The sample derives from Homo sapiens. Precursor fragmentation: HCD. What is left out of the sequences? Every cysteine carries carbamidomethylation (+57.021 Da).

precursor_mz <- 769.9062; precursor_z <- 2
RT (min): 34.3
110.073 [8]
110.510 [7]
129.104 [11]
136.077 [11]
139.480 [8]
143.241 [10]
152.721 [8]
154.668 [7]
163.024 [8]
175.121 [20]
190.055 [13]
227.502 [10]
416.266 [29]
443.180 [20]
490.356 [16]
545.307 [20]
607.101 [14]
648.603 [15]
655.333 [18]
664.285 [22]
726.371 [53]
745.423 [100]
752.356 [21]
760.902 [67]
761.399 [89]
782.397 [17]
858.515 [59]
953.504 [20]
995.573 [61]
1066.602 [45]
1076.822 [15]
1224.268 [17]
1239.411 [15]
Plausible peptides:
#1 QSEQAHLSLELQR, probability 0.99
Molecular formula: C64H107N21O23 | Calculated mass: 1537.7849 Da | Error: +8.4 ppm | Taxon: Homo sapiens | Neutral mass: 1537.798 Da | Residues the ladder does not order: Q1-Q4, S8-L9, L11-Q12
Fragment annotation: 175.121 y1, 416.266 y3, 545.307 y4, 745.423 y6, 858.515 y7, 995.573 y8, 1066.602 y9, 664.285 b6-NH3, 760.902 precursor-H2O^2+, 761.399 precursor-NH3^2+, 110.073 imm. H